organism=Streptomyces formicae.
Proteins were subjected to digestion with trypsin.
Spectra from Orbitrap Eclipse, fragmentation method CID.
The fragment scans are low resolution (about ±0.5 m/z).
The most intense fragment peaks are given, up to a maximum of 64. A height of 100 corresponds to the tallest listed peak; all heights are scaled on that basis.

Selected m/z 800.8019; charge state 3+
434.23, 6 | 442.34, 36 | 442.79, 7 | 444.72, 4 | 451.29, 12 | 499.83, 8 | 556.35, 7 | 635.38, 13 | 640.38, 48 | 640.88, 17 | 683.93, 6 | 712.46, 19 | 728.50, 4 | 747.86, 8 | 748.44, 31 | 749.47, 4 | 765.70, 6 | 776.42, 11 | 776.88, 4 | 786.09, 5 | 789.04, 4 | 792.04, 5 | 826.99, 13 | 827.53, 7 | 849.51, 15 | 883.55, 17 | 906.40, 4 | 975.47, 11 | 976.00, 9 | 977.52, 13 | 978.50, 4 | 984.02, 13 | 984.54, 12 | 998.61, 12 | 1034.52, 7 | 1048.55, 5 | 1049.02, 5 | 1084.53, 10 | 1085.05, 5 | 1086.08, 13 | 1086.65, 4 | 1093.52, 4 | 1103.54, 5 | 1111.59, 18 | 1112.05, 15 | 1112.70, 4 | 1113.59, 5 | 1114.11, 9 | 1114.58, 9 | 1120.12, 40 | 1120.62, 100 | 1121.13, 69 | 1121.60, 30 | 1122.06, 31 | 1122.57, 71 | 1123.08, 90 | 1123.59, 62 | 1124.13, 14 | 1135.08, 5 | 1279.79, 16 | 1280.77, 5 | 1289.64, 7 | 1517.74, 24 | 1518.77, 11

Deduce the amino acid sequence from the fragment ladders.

The uncharged mass of the precursor at m/z 800.8019 (3+) is 2399.384 Da.

Series: y; read from: C-terminus; start: water plus a proton (19.018):
y1 451.29: +432.27 = K(+304.21)
y3 998.61: +547.32 = a gap that may be D + K(+304.21) (this step gives no order)
y(n) 1279.79: +281.18 = unidentified residues
Beyond the last y ion, up to the whole peptide (MH+): 1120.60 = unidentified residues

For the b series, read from the N-terminus and start from a proton (1.007):
b1 434.23: +433.22 = E with the terminal +304.21
b3 635.38: +201.15 = a gap that may be N + S (this step gives no order)
b4 748.44: +113.06 = L/I
b5 849.51: +101.07 = T
b6 906.40: +56.89 = G
b7 977.52: +71.12 = A
b8 1034.52: +57.00 = G
b(n) 1289.64: +255.12 = a gap that may be R + V (this step gives no order)
b(n) 1517.74: +228.10 = a gap that may be D + L/I, or E + V, or M + P, or N + N (this step gives no order)
Delta (MH+ - H2O - last b): 864.64 = perhaps K(+304.21) + K(+304.21)

b 1034.52 plus y 1279.79 differs from the neutral mass plus two protons by 87.09 = S
b 1289.64 plus y 1279.79 differs from the neutral mass plus two protons by 168.03 = a gap that may be A + P (this step gives no order)
b 1289.64 plus y 998.61 differs from the neutral mass plus two protons by 113.15 = L/I
b 1517.74 plus y 998.61 differs from the neutral mass plus two protons by 114.95 = D
b 1517.74 plus y 451.29 differs from the neutral mass plus two protons by 432.37 = K(+304.21)

Together the steps give [TMTpro]-E[gap 201.15]LTGAGS[gap 168.03]LDK[TMTpro]K[TMTpro], with each open stretch written as its mass. Any L could be I.

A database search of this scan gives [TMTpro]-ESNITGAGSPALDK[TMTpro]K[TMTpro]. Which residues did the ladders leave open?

SN accounts for the 201.15 gap (calc. 201.075).
PA accounts for the 168.03 gap (calc. 168.090).
Its calculated mass is 2399.384 Da, and the precursor gives 2399.384.

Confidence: 99%
Peak identities: y6 2+ at 640.38, y2 2+ at 442.34, b4 at 748.44, b13 at 1517.74, y8 2+ at 712.46, y2 or y12 2+ at 883.55, y6 at 1279.79, b5 at 849.51, y14 2+ at 984.02, b7 at 977.52, b3 at 635.38, y11 2+ at 826.99, y1 at 451.29, y3 at 998.61, y10 2+ at 776.42, b13 13C at 1518.77, y3 2+ at 499.83, y9 2+ at 747.86, b8 at 1034.52, y4 2+ at 556.35, b11 at 1289.64, y7 2+ at 683.93, b1 at 434.23, b9-H2O at 1103.54, y6 13C at 1280.77, b6 at 906.40, b4 13C at 749.47, b7 13C at 978.50